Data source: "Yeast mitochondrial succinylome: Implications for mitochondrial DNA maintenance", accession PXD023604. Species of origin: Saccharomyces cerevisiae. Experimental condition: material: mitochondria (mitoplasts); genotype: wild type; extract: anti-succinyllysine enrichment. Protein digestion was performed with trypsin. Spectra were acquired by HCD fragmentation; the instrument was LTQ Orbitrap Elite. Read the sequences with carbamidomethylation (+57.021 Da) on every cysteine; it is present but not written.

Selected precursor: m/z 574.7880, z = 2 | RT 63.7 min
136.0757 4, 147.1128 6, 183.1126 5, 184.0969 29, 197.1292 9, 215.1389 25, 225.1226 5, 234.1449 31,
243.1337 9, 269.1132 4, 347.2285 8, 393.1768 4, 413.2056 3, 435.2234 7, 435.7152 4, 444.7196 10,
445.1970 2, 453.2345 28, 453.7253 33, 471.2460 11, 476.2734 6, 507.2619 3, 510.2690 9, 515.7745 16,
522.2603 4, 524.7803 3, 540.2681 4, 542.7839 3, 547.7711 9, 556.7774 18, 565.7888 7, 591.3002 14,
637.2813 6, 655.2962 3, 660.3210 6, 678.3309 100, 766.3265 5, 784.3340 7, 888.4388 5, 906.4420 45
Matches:
1. ELK(+100.02)SDEISK (0.99)
Modifications: succinylation on K3
Explained intensity: 73%
Bonds covered: 8 of 8
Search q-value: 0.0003
Protein: 2-isopropylmalate synthase (LEU4, P06208)
Residues whose order the peaks leave open: none
Explained peaks:
m/z 147.1128: y1
m/z 234.1449: y2
m/z 347.2285: y3
m/z 476.2734: y4
m/z 591.3002: y5
m/z 678.3309: y6
m/z 906.4420: y7
m/z 453.7253: y7(2+)
m/z 510.2690: y8(2+)
m/z 243.1337: b2
m/z 471.2460: b3
m/z 660.3210: y6-H2O
m/z 888.4388: y7-H2O
m/z 444.7196: y7-H2O(2+)
m/z 225.1226: b2-H2O
m/z 453.2345: b3-H2O
m/z 540.2681: b4-H2O
m/z 655.2962: b5-H2O
m/z 784.3340: b6-H2O
m/z 215.1389: a2
m/z 565.7888: precursor-H2O(2+)